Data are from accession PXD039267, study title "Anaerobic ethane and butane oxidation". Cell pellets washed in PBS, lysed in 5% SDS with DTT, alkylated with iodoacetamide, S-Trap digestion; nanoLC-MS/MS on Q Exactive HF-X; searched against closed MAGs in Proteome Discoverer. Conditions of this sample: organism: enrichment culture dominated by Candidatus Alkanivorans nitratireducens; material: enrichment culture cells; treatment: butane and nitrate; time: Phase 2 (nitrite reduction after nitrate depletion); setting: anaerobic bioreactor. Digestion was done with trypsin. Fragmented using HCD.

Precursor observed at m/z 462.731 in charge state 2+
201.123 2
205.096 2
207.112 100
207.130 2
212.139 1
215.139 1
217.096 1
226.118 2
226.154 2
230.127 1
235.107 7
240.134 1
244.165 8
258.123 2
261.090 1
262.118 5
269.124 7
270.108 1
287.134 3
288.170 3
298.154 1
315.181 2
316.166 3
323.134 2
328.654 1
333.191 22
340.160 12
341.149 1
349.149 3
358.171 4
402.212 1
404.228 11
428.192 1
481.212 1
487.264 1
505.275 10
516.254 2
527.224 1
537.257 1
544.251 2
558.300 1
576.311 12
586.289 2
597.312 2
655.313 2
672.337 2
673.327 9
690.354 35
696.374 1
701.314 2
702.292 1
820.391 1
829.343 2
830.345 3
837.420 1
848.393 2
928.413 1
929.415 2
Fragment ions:
a2+ 207.11
b2-H2O+ 217.10
AW-CO internal 230.13
b2+ 235.11
AW internal 258.12
FN internal 262.12
NAT-H2O internal 269.12
NAT internal 287.13
y2-H2O+ 315.18
y2-NH3+ 316.17
y2+ 333.19
b3+ 349.15
NATA internal 358.17
y3+ 404.23
y4-H2O+ 487.26
y4+ 505.28
y5-H2O+ 558.30
y5+ 576.31
y6-NH3+ 673.33
y6+ 690.35
y7-NH3+ 820.39
y7+ 837.42
Best hit: SFNATAWK, 99%
Elemental formula: C43H61N11O12; Monoisotopic mass: 923.4501 Da; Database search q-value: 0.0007; Neutral mass: 923.447 Da; Residues the ladder does not order: W7-K8